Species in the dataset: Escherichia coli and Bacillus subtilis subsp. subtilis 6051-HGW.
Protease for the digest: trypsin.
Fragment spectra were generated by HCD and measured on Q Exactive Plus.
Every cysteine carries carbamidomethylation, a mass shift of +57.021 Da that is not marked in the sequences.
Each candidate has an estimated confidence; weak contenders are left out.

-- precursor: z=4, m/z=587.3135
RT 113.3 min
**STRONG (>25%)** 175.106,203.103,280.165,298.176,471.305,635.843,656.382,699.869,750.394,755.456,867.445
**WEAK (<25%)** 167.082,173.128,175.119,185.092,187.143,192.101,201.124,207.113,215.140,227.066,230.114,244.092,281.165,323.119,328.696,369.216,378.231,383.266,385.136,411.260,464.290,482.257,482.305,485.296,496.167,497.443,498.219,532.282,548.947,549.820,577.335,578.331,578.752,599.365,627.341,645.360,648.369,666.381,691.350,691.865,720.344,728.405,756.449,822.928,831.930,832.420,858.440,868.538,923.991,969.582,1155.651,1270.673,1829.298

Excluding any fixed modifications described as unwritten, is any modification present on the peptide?
Negative.

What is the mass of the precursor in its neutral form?
By the relation M = (m/z − 1.00728) × 4, M is 2345.225 Da.

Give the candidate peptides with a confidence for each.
{"TTPSIIAYTQDGETLVGQPAKR": "99%"}

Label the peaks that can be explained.
173.128 [int. SI-CO], 175.106 [a(2)], 175.119 [y(1)], 185.092 [b(2)-H2O], 187.143 [int. TL-CO], 201.124 [int. SI], 203.103 [b(2)], 215.140 [int. TL], 230.114 [int. TQ], 244.092 [int. QD], 280.165 [int. PSI-H2O], 298.176 [int. PSI], 328.696 [y(6)(2+)], 378.231 [y(7)(2+)], 411.260 [int. PSII], 471.305 [y(4)], 482.257 [b(5)-H2O], 485.296 [y(9)(2+)], 549.820 [y(10)(2+)], 578.331 [y(11)(2+)], 599.365 [y(5)], 635.843 [y(12)(2+)], 645.360 [int. PSIIAY], 656.382 [y(6)], 666.381 [b(7)-H2O], 691.350 [y(13)-NH3(2+)], 699.869 [y(13)(2+)], 750.394 [y(14)(2+)], 755.456 [y(7)], 822.928 [y(15)-H2O(2+)], 831.930 [y(15)(2+)], 858.440 [y(16)-H2O(2+)], 867.445 [y(16)(2+)], 868.538 [y(8)], 923.991 [y(17)(2+)], 969.582 [y(9)], 1155.651 [y(11)], 1270.673 [y(12)]

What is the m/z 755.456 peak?
Peak at m/z 755.456, assigned y(7): the last 7 residues (VGQPAKR), charge 1+.

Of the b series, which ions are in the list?
b2.

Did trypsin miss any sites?
1 left uncut: after K21.